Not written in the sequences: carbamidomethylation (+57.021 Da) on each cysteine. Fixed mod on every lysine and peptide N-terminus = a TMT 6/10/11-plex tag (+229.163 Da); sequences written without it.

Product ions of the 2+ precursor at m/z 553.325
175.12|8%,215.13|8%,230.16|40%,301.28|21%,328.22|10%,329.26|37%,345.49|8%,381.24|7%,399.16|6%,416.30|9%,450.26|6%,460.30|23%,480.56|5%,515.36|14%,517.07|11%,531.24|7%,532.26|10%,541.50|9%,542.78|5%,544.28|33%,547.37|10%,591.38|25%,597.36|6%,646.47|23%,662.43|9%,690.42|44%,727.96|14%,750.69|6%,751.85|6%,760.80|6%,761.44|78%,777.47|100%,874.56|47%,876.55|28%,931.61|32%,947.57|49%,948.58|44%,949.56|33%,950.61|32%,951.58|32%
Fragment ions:
m/z 175.12: y(1)
m/z 215.13: y(2)-NH3
m/z 301.28: a(1)
m/z 328.22: y(3)-NH3
m/z 329.26: b(1)
m/z 399.16: y(4)-NH3
m/z 416.30: y(4)
m/z 460.30: b(2)
m/z 515.36: y(5)
m/z 544.28: precursor-H2O++
m/z 591.38: b(3)
m/z 646.47: y(6)
m/z 662.43: a(4)
m/z 690.42: b(4)
m/z 761.44: b(5)
m/z 777.47: y(7)
m/z 874.56: b(6)
m/z 931.61: b(7)
Candidate: VMMVALGR
How sure: 99%
Could also be: -
Mods: only the fixed ones
Calculated monoisotopic mass: 1104.6350 Da
Matched intensity: 59%
Bonds covered: 7 of 7
Order not fixed by the main ion series: none

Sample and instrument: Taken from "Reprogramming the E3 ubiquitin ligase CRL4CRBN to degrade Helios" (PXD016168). The sample originates from Homo sapiens. Recorded for this sample: run type: fraction series; strain: Jurkat; material: cells; health: T-cell acute lymphoblastic leukemia cell line; time: 4 hours; tmt channels: vehicle (DMSO) x3, ALV1 1 µM, ALV2 1 µM; fraction: 8. For digestion, trypsin was used. Instrument used: Orbitrap Fusion Lumos. Fragmentation used: CID. Fragment m/z values are accurate only to about 0.5.